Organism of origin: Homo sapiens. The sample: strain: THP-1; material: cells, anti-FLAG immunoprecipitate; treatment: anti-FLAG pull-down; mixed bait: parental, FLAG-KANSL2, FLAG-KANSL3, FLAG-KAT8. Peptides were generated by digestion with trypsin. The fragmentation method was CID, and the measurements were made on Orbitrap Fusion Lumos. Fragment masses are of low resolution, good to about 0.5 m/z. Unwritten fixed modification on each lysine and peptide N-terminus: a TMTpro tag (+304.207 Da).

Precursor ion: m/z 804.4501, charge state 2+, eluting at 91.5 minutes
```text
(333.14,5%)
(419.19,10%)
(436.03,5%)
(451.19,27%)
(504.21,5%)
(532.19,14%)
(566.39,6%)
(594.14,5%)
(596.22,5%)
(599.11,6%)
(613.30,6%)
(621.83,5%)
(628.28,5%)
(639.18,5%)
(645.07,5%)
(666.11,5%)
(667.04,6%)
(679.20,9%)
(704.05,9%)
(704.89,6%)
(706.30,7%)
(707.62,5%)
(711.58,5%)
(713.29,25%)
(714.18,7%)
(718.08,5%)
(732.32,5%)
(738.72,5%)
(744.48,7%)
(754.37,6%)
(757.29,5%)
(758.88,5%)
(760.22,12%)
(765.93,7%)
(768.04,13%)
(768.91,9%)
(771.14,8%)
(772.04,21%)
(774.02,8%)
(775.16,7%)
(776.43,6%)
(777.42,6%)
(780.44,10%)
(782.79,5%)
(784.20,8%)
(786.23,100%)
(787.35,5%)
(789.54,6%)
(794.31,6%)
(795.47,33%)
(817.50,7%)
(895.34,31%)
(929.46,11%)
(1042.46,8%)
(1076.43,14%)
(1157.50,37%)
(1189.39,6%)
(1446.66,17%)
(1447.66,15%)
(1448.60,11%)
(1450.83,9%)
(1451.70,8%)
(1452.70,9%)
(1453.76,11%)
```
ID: NLFTDFDK [firm]
Modified residues: only the fixed ones | Calculated monoisotopic mass: 1606.8852 Da | Error: +0.3 ppm | Share of listed intensity explained: 34% | Backbone bonds with an ion: 7 of 7 | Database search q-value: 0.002 | Taxon: Homo sapiens | Precursor neutral mass: 1606.886 Da | Order taken from the database: none
Assignments: 419.19: b1; 451.19: y1; 504.21: a2; 532.19: b2; 679.20: b3; 713.29: y3; 714.18: y3 iso1; 780.44: b4; 795.47: prec-H2O(2+); 895.34: b5; 929.46: y5; 1042.46: b6; 1076.43: y6; 1157.50: b7